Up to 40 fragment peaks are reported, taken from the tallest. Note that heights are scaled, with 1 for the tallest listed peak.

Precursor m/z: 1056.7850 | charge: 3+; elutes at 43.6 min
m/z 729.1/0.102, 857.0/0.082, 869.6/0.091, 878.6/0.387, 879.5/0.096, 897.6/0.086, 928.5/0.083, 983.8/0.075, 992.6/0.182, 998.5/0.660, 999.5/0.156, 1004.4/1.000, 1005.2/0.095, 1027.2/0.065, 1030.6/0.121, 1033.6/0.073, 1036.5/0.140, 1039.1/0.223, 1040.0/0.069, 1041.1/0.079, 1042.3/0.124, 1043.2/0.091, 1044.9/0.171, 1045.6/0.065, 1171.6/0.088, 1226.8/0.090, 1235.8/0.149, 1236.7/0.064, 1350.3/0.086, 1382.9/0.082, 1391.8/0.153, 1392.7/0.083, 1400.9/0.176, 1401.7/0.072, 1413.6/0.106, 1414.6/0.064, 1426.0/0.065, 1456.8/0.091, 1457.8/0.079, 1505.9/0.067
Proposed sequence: ASPITNDGEDEFVPSDGLDKDEYTFSPGK and a calcium ion in place of two protons (+37.947 Da), position not fixed by the fragments (prob. 40%)
Neutral mass: 3167.333 Da
What each peak is:
729.1  y13++
857.0  b16++
869.6  y16-H2O++
878.6  y16++
928.5  y8
992.6  y18-H2O++
1004.4  y27+++
1171.6  y10
1235.8  y22++
1350.3  y24++
1400.9  y25++
1413.6  b13
1414.6  b13 M+1
1456.8  y13
1457.8  y13 M+1
1505.9  y27++

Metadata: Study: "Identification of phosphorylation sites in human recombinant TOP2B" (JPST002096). The material is from Homo sapiens. The study asks how ERK1 and ERK2 regulate TOP2B during immediate early gene transcription. Recombinant deubiquitinated human TOP2B purified from HEK293 cells was phosphorylated in vitro by ERK1 or ERK2 forms, or given kinase storage buffer only, and the TOP2B gel band was analysed to map phosphorylation sites. In vitro kinase assay, SDS-PAGE, TOP2B band excised; in-gel reduction (TCEP), alkylation (iodoacetamide), trypsin digestion; nano C18 LC, 60 min gradient; LTQ-Orbitrap Velos Pro, positive mode, top-10 data-dependent CID; Mascot phosphosite search. Experimental condition: strain: HEK293 (protein source); material: recombinant deubiquitinated TOP2B protein, gel band; treatment: ERK2 kinase; method: nano C18 LC-MS/MS, LTQ-Orbitrap Velos Pro, CID top-10. Digestion enzyme: trypsin. These are CID spectra. Fragments were measured at unit resolution, so match them within 0.5 m/z.